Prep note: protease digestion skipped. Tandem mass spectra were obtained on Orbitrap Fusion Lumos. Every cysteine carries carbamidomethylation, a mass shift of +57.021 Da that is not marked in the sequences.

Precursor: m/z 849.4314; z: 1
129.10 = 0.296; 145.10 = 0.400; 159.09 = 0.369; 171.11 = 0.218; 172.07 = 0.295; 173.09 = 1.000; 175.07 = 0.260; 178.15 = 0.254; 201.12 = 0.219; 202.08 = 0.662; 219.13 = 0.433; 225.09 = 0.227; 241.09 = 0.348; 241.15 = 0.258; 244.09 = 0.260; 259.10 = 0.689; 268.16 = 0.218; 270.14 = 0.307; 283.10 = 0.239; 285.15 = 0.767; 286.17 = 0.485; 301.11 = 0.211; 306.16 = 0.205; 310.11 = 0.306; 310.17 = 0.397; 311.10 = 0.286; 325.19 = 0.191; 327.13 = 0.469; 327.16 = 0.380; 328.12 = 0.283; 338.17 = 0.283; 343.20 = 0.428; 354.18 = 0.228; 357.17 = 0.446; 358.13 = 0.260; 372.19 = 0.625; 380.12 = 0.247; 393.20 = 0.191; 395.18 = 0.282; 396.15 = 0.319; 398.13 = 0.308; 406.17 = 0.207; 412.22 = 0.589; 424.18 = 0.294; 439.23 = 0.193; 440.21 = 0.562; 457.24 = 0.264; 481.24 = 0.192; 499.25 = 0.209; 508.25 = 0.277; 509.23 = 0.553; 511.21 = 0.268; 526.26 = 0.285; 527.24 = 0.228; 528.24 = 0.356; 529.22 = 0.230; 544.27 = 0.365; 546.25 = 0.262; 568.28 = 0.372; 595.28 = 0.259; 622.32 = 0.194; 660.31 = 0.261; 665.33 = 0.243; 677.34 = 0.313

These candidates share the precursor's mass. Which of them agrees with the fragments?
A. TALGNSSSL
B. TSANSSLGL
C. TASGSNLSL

A; TALGNSSSL.

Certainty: very high
Peak assignments:
145.10 → a2+
173.09 → b2+
201.12 → y2-H2O+
219.13 → y2+
241.09 → internal-GNS-H2O
259.10 → internal-GNS
285.15 → internal-LGN
286.17 → b3+
306.16 → y3+
325.19 → b4-H2O+
343.20 → b4+
372.19 → internal-LGNS
393.20 → y4+
439.23 → b5-H2O+
440.21 → b5-NH3+
457.24 → b5+
526.26 → b6-H2O+
527.24 → b6-NH3+
544.27 → b6+
546.25 → y6-H2O+
660.31 → y7-NH3+
677.34 → y7+